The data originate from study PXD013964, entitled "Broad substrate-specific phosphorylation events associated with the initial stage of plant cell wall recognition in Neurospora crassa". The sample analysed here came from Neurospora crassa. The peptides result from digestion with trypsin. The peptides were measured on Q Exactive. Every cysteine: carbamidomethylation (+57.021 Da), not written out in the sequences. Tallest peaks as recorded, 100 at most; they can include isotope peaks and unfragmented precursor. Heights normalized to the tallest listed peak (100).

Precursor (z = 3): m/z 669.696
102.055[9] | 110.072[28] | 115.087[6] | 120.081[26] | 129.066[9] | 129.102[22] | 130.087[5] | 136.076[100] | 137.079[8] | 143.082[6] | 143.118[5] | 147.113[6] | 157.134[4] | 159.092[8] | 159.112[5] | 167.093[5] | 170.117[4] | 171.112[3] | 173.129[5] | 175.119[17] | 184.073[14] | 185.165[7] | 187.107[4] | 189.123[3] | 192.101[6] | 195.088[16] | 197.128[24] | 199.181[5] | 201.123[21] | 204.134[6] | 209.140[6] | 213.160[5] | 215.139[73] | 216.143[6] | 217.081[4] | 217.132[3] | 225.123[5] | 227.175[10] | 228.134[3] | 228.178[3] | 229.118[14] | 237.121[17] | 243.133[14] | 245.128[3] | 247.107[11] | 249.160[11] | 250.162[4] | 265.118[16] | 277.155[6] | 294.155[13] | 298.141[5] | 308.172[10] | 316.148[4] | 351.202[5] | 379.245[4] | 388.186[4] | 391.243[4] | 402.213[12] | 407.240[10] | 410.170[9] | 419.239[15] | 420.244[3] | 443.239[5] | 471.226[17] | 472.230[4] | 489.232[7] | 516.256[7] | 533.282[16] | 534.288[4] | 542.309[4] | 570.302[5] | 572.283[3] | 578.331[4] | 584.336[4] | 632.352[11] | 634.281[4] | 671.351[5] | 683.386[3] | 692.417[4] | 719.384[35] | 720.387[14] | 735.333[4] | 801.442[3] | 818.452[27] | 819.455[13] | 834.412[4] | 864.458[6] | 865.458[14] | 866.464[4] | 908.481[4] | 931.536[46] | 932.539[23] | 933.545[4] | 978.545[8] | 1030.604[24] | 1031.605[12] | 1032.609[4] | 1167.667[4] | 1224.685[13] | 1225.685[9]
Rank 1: EIYTYIGHVLVSVNPFR (99%)
Modifications: none; Formula: C95H143N23O25; Bonds covered: 12 of 16; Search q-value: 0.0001; Source protein: Myosin-1 (myo-1, Q7SDM3); Species: Neurospora crassa; Precursor neutral mass: 2006.066 Da; Residues whose order the peaks leave open: E1-I2, T4-I6, P15-F16
Annotation:
y1: 175.119
y3: 419.239
y4: 533.282
y5: 632.352
y6: 719.384
y7: 818.452
y8: 931.536
y9: 1030.604
y10: 1167.667
y10^2: 584.336
y11: 1224.685
y14^2: 801.442
b2: 243.133
y3-NH3: 402.213
y4-NH3: 516.256
b2-H2O: 225.123
b3-H2O: 388.186
a1: 102.055
a2: 215.139
internal IG-CO: 143.118
internal VS-CO: 159.112
internal GH-CO: 167.093
internal IG: 171.112
internal VL-CO: 185.165
internal VS: 187.107
internal GH: 195.088
internal VL: 213.160
internal PF-CO: 217.132
internal YT-CO: 237.121
internal PF: 245.128
internal YT-H2O: 247.107
internal IY-CO: 249.160
internal YT: 265.118
internal IY: 277.155
internal GHV: 294.155
internal IGH: 308.172
internal IGHV: 407.240
imm(H): 110.072
imm(F): 120.081
imm(Y): 136.076
imm(Y) M+1: 137.079
a2 M+1: 216.143
internal IY-CO M+1: 250.162
y3 M+1: 420.244
y4 M+1: 534.288
y6 M+1: 720.387
y7 M+1: 819.455
y8 M+1: 932.539
y8 M+2: 933.545
y9 M+1: 1031.605
y9 M+2: 1032.609
y11 M+1: 1225.685